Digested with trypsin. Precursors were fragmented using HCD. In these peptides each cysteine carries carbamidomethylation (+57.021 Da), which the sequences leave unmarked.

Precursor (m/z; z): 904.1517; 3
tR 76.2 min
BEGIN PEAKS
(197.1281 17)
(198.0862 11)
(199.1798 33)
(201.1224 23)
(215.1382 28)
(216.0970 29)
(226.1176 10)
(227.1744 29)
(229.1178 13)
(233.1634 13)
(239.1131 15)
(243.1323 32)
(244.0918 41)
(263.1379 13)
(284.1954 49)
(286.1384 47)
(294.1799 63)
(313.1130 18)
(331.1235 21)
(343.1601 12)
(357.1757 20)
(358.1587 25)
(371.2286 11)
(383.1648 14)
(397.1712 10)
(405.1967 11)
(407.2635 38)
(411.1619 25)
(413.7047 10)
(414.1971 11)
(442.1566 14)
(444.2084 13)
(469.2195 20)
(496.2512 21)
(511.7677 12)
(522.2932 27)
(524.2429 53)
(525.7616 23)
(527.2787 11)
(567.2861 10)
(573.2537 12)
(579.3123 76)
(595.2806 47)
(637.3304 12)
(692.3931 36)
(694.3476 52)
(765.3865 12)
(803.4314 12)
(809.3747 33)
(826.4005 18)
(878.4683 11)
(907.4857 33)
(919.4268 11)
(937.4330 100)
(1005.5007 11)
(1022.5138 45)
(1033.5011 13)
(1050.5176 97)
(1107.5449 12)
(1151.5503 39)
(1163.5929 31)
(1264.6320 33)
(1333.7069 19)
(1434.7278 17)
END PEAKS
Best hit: GDTHLAVDQLILGILEDSQIGDLFK
Assignment confidence: confident, 99%
Mods: none
Molecular formula: C121H196N30O40
Bond coverage: 19 of 24
Neutral mass: 2709.433 Da
Identified fragments: 198.0862: SQ-H2O internal, 199.1798: LI-CO internal, 201.1224: DL-CO internal, 215.1382: LE-CO internal, 216.0970: SQ internal, 227.1744: LI internal, 229.1178: DL internal, 239.1131: TH internal, 243.1323: LE internal, 244.0918: DQ internal, 284.1954: LAV internal, 286.1384: AVD internal, 294.1799: y2, 313.1130: DSQ-H2O internal, 331.1235: DSQ internal, 343.1601: VDQ internal, 357.1757: DQL internal, 358.1587: LED internal, 383.1648: a4, 405.1967: b8^2, 407.2635: y3, 411.1619: b4, 414.1971: AVDQ internal, 444.2084: DSQI internal, 469.2195: b9^2, 496.2512: a5, 522.2932: y4, 524.2429: b5, 525.7616: b10^2, 567.2861: a6, 579.3123: y5, 595.2806: b6, 692.3931: y6, 694.3476: b7, 803.4314: y7-NH3, 809.3747: b8, 907.4857: y8, 919.4268: b9-H2O, 937.4330: b9, 1022.5138: y9, 1033.5011: b10-NH3, 1050.5176: b10, 1151.5503: y10, 1163.5929: b11, 1264.6320: y11, 1333.7069: b13, 1434.7278: y13